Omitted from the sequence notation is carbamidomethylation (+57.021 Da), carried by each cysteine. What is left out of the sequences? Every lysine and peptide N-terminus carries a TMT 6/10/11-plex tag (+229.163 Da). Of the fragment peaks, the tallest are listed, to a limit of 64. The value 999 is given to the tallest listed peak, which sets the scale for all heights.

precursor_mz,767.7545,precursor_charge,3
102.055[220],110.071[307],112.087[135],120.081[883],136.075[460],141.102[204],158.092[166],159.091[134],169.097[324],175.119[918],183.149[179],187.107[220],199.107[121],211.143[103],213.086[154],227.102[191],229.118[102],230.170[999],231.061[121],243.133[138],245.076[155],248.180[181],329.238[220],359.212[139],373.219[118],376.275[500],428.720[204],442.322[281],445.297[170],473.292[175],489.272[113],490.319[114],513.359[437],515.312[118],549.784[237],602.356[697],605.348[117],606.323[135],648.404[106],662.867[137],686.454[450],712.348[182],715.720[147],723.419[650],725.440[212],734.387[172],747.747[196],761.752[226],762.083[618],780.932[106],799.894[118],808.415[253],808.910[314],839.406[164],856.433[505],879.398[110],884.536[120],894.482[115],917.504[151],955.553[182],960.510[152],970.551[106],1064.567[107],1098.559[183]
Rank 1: ERPEDLELLPGDLLVVSR with a sodium ion in place of a proton (+21.982 Da) (unlocalised)
Match confidence: highly likely, 90%
Next best: none
Protein: Phosphatidylinositol 3-kinase regulatory subunit beta (Pik3r2, O08908)
Species: Mus musculus
Precursor neutral mass: 2300.242 Da
Ions assigned:
102.055[220] = immonium E,110.071[307] = unknown,112.087[135] = immonium R-NH3,120.081[883] = unknown,136.075[460] = unknown,141.102[204] = unknown,158.092[166] = y1-NH3+,159.091[134] = unknown,169.097[324] = unknown,175.119[918] = y1+,183.149[179] = unknown,187.107[220] = unknown,199.107[121] = unknown,211.143[103] = unknown,213.086[154] = unknown,227.102[191] = unknown,229.118[102] = unknown,230.170[999] = whole tag,231.061[121] = unknown,243.133[138] = unknown,245.076[155] = unknown,248.180[181] = unknown,329.238[220] = unknown,359.212[139] = b1+,373.219[118] = unknown,376.275[500] = unknown,428.720[204] = b5++,442.322[281] = unknown,445.297[170] = unknown,473.292[175] = unknown,489.272[113] = y9++,490.319[114] = unknown,513.359[437] = unknown,515.312[118] = b2+,549.784[237] = b7++,602.356[697] = y11++,605.348[117] = unknown,606.323[135] = b8++,648.404[106] = unknown,662.867[137] = b9++,686.454[450] = y6+,712.348[182] = unknown,715.720[147] = unknown,723.419[650] = y13++,725.440[212] = unknown,734.387[172] = unknown,747.747[196] = unknown,761.752[226] = precursor-H2O+++,762.083[618] = precursor-NH3+++,780.932[106] = y14++,799.894[118] = b12-NH3++,808.415[253] = b12++,808.910[314] = b12++ 13C,839.406[164] = b5-NH3+,856.433[505] = b5+,879.398[110] = unknown,884.536[120] = unknown,894.482[115] = unknown,917.504[151] = unknown,955.553[182] = unknown,960.510[152] = y9-NH3+,970.551[106] = unknown,1064.567[107] = unknown,1098.559[183] = b7+

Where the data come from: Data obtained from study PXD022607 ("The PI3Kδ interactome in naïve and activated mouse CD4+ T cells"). Organism(s): Mus musculus. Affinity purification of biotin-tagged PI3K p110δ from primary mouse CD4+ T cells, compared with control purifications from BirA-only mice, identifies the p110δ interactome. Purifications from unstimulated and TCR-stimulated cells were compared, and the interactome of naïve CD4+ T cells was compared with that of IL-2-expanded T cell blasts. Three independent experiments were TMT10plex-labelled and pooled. Sample details: material: CD4+ T cell blasts; extract: streptavidin affinity purification; mixed: p110δ-AviTag vs control pull-down, unstimulated vs TCR-stimulated. Proteins were cut into peptides with trypsin. Acquisition details: instrument Q Exactive Plus, fragmentation HCD.